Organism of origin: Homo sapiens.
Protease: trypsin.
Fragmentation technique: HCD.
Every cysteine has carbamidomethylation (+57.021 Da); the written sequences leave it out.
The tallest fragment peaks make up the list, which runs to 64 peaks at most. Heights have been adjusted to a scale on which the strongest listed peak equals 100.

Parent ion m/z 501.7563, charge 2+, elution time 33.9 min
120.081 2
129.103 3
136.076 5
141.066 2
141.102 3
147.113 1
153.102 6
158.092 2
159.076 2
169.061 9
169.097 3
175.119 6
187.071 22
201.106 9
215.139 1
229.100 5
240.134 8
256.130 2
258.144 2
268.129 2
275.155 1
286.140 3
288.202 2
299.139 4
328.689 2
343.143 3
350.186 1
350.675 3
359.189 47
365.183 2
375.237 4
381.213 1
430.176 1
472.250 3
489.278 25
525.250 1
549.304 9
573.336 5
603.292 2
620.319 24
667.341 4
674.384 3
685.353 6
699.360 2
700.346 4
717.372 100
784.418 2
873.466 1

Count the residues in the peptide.
9 residues in total.

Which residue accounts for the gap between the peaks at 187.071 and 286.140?
Observed difference: 99.069. Matching residue: valine (V). Residue mass: 99.068.

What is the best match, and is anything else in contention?
Q(deam)GVPMNSLR - 99%

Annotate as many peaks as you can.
{"y1-NH3": 158.09, "a2": 159.08, "b2-H2O": 169.06, "y1": 175.12, "b2": 187.07, "int. PM-CO": 201.11, "int. PM": 229.10, "a3": 258.14, "b3-H2O": 268.13, "b3": 286.14, "y2": 288.20, "int. PMN": 343.14, "y6-H2O 2+": 350.19, "y6-NH3 2+": 350.68, "y6 2+": 359.19, "b4-H2O": 365.18, "y3": 375.24, "int. PMNS": 430.18, "y4-NH3": 472.25, "y4": 489.28, "y5-NH3": 603.29, "y5": 620.32, "y6-H2O": 699.36, "y6-NH3": 700.35, "y6": 717.37, "y8": 873.47}

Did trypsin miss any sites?
Zero missed sites.

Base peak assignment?
Peak m/z 717.372 -> y6: the last 6 residues (PMNSLR), charge 1+.